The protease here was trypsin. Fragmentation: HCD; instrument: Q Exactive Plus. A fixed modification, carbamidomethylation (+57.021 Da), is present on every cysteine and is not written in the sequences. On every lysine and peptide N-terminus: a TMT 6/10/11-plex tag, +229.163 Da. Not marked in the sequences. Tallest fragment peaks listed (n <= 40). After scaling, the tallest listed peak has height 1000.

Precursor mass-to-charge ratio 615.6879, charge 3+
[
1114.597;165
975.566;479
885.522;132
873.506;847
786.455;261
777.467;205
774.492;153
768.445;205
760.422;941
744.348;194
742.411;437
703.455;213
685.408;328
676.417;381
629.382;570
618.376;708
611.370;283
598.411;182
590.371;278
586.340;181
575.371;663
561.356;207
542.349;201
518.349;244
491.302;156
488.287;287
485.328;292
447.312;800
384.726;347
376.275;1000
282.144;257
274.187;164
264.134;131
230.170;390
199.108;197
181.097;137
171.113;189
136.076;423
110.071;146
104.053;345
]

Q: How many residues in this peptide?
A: Number of residues: 13.

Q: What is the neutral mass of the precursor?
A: By the relation M = (m/z − 1.00728) × 3, M is 1844.042 Da.

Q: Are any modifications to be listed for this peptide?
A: No, none to report.

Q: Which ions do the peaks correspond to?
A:
376.28 → y1+ +K
447.31 → y2+ +A
561.36 → y3+ +N
618.38 → y4+ +G
586.34 → b3+ +LEN
685.41 → b4+ +V
786.46 → b5+ +T
885.52 → b6+ +V
1114.60 → b8+ +ND
768.45 → b5-H2O+
230.17 → tag ion

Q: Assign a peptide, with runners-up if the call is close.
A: LENVTVNDLGNAK
Confidence in the match: secure, 99%

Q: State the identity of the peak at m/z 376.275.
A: That's y1+ at m/z 376.275, in other words the last residue (K), charge 1+.